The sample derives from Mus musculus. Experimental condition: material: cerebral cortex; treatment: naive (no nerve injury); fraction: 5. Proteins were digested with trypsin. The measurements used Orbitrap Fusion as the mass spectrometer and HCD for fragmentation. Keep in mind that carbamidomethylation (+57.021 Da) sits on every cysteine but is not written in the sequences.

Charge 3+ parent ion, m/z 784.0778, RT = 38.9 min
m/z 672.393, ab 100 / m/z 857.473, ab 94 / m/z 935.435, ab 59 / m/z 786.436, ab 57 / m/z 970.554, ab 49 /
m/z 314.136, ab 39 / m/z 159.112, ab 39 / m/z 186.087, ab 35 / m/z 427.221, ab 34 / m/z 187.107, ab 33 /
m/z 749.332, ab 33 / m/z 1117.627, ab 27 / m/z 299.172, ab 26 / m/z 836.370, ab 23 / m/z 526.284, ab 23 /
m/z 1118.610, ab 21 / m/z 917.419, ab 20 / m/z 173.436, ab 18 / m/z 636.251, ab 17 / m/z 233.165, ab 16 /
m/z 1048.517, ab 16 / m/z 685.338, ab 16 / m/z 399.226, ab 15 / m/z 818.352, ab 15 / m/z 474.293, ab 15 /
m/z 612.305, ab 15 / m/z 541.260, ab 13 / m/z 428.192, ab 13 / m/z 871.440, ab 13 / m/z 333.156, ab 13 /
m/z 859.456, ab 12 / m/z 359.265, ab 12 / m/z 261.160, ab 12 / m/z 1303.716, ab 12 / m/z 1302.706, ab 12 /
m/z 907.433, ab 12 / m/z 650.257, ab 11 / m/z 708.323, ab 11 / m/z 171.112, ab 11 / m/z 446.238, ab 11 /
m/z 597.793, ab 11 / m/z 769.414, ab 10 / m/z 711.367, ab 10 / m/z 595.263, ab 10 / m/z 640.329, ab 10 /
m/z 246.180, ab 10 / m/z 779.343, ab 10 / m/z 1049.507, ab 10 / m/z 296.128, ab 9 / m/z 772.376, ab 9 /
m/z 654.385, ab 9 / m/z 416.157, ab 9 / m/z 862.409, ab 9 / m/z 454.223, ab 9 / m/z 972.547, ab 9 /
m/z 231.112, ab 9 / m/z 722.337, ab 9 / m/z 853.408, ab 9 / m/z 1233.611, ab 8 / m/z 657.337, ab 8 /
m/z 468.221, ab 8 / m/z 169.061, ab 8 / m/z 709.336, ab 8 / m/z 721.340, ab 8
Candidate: SVIGGM[Oxidation]M[Oxidation]AGVIGQFLANPTDLVK - 99%
Modified residues: oxidation on M6 and oxidation on M7; Calculated monoisotopic mass: 2349.2072 Da; Explained intensity: 70%; Bond coverage: 13 of 22; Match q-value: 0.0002; From protein: Mitochondrial uncoupling protein 4 (Slc25a27, Q9D6D0); Position in protein: 129-151; Species: Mus musculus; Order taken from the database: S1-V2, I3-A8, G12-Q13, P18-T19, V22-K23
Peaks accounted for: 159.112 is a_2, 171.112 is int. IG, 186.087 is int. GQ, 187.107 is b_2, 233.165 is int. FL-CO, 246.180 is y_2, 261.160 is int. FL, 299.172 is int. IGQ, 314.136 is int. PTD, 333.156 is int. GQF, 359.265 is y_3, 427.221 is int. PTDL, 446.238 is int. IGQF, 474.293 is y_4, 526.284 is int. PTDLV, 654.385 is y_6-H2O, 672.393 is y_6, 769.414 is y_7-NH3, 779.343 is b_8, 786.436 is y_7, 818.352 is b_9-H2O, 836.370 is b_9, 857.473 is y_8, 871.440 is b_10-CH4SO, 907.433 is a_10, 917.419 is b_10-H2O, 935.435 is b_10, 970.554 is y_9, 1048.517 is b_11, 1117.627 is y_10, 1302.706 is y_12, 1303.716 is y_12 iso1